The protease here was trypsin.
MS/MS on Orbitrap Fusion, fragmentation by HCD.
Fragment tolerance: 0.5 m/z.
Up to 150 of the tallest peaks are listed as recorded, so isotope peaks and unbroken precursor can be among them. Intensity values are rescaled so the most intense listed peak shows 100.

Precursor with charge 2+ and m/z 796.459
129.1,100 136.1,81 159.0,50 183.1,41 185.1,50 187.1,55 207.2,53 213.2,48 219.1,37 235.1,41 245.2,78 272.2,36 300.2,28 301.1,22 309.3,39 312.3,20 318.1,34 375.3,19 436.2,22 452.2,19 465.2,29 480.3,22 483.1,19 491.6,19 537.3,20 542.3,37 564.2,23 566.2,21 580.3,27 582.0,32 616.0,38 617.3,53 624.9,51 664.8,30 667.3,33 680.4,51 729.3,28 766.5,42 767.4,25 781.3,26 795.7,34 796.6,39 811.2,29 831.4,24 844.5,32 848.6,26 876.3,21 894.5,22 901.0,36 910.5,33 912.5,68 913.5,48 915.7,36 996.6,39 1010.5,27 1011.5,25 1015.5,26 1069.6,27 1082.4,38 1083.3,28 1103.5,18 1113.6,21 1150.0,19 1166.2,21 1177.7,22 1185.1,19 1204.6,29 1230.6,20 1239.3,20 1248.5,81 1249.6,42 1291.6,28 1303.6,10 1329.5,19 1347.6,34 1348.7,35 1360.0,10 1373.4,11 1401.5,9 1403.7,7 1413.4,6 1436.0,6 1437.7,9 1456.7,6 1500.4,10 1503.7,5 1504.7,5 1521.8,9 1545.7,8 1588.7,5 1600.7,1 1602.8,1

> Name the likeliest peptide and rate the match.
* SFTFVTKTPPAAVLL (prob. 99%)

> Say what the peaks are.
[(245.2, "y_2"), (680.4, "y_7"), (1010.5, "y_10"), (235.1, "b_2"), (483.1, "b_4"), (912.5, "b_8"), (1177.7, "b_11"), (1248.5, "b_12"), (624.9, "b_12^2"), (1347.6, "b_13"), (318.1, "b_3-H2O"), (465.2, "b_4-H2O"), (564.2, "b_5-H2O"), (894.5, "b_8-H2O"), (1230.6, "b_12-H2O"), (207.2, "a_2"), (913.5, "b_8 iso1"), (1249.6, "b_12 iso1"), (1348.7, "b_13 iso1")]

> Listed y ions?
y2, y7 and y10.